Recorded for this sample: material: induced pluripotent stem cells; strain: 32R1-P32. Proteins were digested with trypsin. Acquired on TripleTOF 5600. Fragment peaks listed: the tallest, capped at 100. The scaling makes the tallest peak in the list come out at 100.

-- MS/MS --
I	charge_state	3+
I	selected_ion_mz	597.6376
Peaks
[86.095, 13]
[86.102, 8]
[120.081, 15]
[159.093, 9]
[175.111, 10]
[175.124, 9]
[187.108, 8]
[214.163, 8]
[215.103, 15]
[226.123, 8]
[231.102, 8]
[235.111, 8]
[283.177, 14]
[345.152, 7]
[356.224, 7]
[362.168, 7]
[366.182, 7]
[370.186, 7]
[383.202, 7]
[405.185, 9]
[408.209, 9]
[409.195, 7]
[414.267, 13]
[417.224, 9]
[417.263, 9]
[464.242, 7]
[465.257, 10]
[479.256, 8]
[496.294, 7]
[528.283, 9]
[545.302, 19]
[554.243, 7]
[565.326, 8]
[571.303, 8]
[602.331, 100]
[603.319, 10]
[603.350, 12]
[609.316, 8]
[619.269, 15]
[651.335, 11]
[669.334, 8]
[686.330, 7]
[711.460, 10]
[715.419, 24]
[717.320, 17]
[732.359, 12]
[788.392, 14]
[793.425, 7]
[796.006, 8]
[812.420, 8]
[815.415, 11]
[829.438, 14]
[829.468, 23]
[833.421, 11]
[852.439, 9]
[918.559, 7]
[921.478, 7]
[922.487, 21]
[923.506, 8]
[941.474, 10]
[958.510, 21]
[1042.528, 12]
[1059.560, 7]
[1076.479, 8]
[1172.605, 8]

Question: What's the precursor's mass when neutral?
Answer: 1789.891 Da, from (m/z − 1.00728) × 3.

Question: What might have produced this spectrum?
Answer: VDFEQLTENLGQLER
Certainty: almost certain

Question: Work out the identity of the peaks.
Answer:
mz,ion
86.095,imm L/I
120.081,imm F
187.108,a2
215.103,b2
362.168,b3
528.283,y4-NH3
545.302,y4
602.331,y5
619.269,b5
715.419,y6
732.359,b6
812.420,y7-NH3
829.438,y7
941.474,y8-NH3
958.510,y8
1042.528,y9-NH3
1059.560,y9
1076.479,b9
1172.605,y10

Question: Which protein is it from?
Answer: FH1/FH2 domain-containing protein 1 (FHOD1, Q9Y613), residues 890 to 904.

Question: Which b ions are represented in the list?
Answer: b2, b3, b5, b6 and b9.

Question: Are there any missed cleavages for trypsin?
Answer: None.